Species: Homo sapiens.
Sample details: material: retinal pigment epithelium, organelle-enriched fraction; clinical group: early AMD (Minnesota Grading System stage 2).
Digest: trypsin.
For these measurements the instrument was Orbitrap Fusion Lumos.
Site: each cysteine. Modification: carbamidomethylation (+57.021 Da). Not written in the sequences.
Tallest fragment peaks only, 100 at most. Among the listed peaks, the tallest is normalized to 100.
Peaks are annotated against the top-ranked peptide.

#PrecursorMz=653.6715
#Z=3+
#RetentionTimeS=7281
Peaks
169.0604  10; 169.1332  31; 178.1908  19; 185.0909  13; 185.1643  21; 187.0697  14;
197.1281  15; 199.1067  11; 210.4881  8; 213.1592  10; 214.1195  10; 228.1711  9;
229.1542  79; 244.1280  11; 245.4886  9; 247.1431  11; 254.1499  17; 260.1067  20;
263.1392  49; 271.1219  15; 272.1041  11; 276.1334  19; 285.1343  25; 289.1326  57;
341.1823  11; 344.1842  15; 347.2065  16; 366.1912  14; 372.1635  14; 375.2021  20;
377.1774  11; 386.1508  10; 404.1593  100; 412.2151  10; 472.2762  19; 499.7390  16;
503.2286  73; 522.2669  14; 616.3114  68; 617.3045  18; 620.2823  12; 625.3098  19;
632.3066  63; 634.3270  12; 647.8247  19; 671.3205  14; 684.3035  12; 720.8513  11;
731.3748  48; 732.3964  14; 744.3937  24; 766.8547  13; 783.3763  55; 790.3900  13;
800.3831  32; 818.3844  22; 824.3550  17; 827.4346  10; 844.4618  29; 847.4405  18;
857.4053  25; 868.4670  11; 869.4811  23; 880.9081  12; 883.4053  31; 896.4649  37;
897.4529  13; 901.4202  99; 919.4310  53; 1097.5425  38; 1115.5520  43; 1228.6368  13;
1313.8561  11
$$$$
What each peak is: 169.0604 (b(2)-H2O), 187.0697 (b(2)), 229.1542 (y(2)), 341.1823 (KDP internal), 344.1842 (y(3)), 366.1912 (y(6)^2+), 372.1635 (SFH internal), 404.1593 (CKD internal), 472.2762 (y(4)), 499.7390 (b(9)-H2O^2+), 503.2286 (VCKD internal), 632.3066 (y(5)), 671.3205 (b(6)), 731.3748 (y(6)), 790.3900 (a(7)), 818.3844 (b(7)), 827.4346 (y(7)-NH3), 844.4618 (y(7)), 901.4202 (b(8)-H2O), 919.4310 (b(8)), 1097.5425 (b(10)-H2O), 1115.5520 (b(10)), 1228.6368 (b(11))
Call: EGISFHFTPVLVCKDPI - 99%
Calculated mass: 1957.9972 Da | Precursor mass error: -2.3 ppm | Share of listed intensity explained: 45% | Cleavages seen: 10 of 16 | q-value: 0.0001 | From protein: ADP-dependent glucokinase (ADPGK, Q9BRR6) | Residues: 458-474